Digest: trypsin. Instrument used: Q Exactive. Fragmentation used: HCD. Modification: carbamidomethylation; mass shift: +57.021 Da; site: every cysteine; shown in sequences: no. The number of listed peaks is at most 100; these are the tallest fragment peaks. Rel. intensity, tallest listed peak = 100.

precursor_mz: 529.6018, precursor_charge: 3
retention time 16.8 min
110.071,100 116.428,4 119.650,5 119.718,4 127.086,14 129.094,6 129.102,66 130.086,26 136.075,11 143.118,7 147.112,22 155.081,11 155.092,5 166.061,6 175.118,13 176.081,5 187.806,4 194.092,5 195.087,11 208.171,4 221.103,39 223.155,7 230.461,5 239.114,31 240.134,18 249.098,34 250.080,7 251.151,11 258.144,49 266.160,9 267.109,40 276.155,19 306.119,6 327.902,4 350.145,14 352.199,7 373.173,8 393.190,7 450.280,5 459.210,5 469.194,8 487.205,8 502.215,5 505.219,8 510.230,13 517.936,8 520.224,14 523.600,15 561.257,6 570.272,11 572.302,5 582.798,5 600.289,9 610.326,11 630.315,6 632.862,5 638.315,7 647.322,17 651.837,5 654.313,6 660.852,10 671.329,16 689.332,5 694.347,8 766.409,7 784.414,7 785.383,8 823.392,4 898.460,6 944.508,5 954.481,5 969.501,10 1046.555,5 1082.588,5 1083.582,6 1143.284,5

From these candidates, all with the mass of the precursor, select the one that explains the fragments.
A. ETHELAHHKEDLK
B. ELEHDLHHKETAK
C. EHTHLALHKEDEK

C

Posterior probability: 99%
Assigned peaks: 110.071 [imm(H)]; 129.102 [y1-H2O+]; 130.086 [y1-NH3+]; 147.112 [y1+]; 223.155 [int HL-CO]; 239.114 [a2+]; 249.098 [b2-H2O+]; 251.151 [int HL]; 258.144 [y2-H2O+]; 266.160 [int HK]; 267.109 [b2+]; 276.155 [y2+]; 350.145 [b3-H2O+]; 352.199 [int THL]; 373.173 [y3-H2O+]; 393.190 [y6++]; 450.280 [int ALHK]; 487.205 [b4-H2O+]; 502.215 [y4-H2O+]; 505.219 [b4+]; 510.230 [int HKED]; 520.224 [y4+]; 523.600 [precursor-H2O+++]; 600.289 [b5-H2O+]; 610.326 [y10++]; 630.315 [y5-H2O+]; 647.322 [b11-H2O++]; 651.837 [y11-H2O++]; 660.852 [y11++]; 671.329 [b6-H2O+]; 689.332 [b6+]; 784.414 [b7-H2O+]; 785.383 [y6+]; 898.460 [y7+]; 969.501 [y8+]; 1082.588 [y9+]